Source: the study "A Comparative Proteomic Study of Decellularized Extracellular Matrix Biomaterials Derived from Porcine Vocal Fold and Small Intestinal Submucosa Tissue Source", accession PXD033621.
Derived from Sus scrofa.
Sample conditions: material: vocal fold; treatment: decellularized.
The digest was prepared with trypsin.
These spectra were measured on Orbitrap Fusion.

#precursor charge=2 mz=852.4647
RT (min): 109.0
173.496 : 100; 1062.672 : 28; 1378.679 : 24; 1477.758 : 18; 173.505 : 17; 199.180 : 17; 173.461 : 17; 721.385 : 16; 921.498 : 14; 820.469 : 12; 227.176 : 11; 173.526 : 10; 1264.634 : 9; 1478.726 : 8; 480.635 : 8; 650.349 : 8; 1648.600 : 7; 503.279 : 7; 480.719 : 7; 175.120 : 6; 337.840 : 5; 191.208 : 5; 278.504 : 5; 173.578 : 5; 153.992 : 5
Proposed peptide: IIVNDDLTVAFNELK
Estimated probability: 99%
PTMs: none
Elemental formula: C77H126N18O25
Theoretical neutral mass: 1702.9142 Da
Precursor mass error: +0.4 ppm
Cleavages seen: 7 of 14
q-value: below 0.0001
Order not fixed by the main ion series: D5-L7, T8-V9, N12-K15
Peaks accounted for:
173.496 : 100 unknown; 1062.672 : 28 unknown; 1378.679 : 24 y12; 1477.758 : 18 y13; 173.505 : 17 unknown; 199.180 : 17 a2; 173.461 : 17 unknown; 721.385 : 16 y6; 921.498 : 14 y8; 820.469 : 12 unknown; 227.176 : 11 b2; 173.526 : 10 unknown; 1264.634 : 9 y11; 1478.726 : 8 unknown; 480.635 : 8 unknown; 650.349 : 8 y5; 1648.600 : 7 unknown; 503.279 : 7 y4; 480.719 : 7 unknown; 175.120 : 6 unknown; 337.840 : 5 unknown; 191.208 : 5 unknown; 278.504 : 5 unknown; 173.578 : 5 unknown; 153.992 : 5 unknown